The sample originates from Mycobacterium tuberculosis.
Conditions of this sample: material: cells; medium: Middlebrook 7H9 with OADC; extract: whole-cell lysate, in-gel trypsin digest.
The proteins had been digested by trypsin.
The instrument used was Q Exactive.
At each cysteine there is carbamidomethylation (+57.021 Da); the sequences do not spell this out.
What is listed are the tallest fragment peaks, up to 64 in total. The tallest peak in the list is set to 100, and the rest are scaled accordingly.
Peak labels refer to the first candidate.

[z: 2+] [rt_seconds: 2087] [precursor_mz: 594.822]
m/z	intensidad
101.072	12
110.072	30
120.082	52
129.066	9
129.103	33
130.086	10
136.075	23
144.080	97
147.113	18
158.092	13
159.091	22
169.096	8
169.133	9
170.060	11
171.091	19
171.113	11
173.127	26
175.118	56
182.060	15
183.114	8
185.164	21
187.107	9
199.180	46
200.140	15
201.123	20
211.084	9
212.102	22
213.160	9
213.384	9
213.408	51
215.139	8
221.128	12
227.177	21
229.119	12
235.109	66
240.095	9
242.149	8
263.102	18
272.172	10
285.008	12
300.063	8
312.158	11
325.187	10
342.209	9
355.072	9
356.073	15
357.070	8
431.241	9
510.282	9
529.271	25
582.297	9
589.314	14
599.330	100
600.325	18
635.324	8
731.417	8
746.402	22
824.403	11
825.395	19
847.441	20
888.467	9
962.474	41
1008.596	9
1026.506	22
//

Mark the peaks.
175.118 = y1 +R | 431.241 = y5 | 599.330 = y7 +PA | 746.402 = y8 +F | 847.441 = y9 +T | 962.474 = y10 +D | 227.177 = b2 +LL | 342.209 = b3 +D | 158.092 = y1-NH3 | 582.297 = y7-NH3 | 529.271 = y11-H2O 2+ | 199.180 = a2 | 120.082 = immonium F

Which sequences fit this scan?
LLDTFPAGAGAR (prob. 99%)

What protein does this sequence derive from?
SEC-C domain-containing protein (J8J21_01755, A0ABD4PU80), residues 830 to 841 (other genes whose proteins hold it: 3).

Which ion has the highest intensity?
The signal at m/z 599.330 corresponds to y7, namely the last 7 residues (PAGAGAR), charge 1+.

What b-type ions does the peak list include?
b2 and b3.